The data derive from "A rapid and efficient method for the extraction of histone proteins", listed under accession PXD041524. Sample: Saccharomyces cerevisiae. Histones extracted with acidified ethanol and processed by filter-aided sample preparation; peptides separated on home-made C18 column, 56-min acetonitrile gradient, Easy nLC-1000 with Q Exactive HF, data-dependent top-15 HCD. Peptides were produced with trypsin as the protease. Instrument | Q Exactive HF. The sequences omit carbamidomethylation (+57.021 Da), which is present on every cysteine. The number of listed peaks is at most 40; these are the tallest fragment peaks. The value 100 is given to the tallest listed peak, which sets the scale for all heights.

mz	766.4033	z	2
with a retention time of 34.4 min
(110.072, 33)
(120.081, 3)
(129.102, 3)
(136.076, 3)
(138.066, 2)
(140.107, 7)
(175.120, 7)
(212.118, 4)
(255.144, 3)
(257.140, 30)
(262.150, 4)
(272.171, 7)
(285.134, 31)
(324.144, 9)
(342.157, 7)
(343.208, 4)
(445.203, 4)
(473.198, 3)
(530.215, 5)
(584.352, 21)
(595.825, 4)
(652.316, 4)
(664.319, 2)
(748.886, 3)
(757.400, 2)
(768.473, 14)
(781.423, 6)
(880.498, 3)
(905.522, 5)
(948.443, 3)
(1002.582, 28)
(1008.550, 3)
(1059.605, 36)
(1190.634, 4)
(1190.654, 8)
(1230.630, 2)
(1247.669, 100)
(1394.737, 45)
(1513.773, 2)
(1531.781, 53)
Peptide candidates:
1) HFGMGPHK(prop)GK(prop)APR | probable, 90%
PTMs: propionylation on K8 and propionylation on K10
Theoretical neutral mass: 1530.7878 Da
Precursor mass error: +2.8 ppm
Share of listed intensity explained: 80%
Backbone bonds with an ion: 11 of 12
Neutral mass: 1530.792 Da
Annotation: 175.12 [y1 +R], 272.17 [y2 +P], 343.21 [y3 +A], 584.35 [y5 +GK(prop)], 768.47 [y6 +K(prop)], 905.52 [y7 +H], 1002.58 [y8 +P], 1059.61 [y9 +G], 1190.65 [y10 +M], 595.83 [y10++], 1247.67 [y11 +G], 1394.74 [y12 +F], 285.13 [b2 +HF], 342.16 [b3 +G], 473.20 [b4 +M], 530.22 [b5 +G], 948.44 [b8 +PHK(prop)], 255.14 [y2-NH3], 1230.63 [y11-NH3], 324.14 [b3-H2O], 257.14 [a2], 445.20 [a4], 757.40 [parent-H2O++], 110.07 [immonium H], 120.08 [immonium F]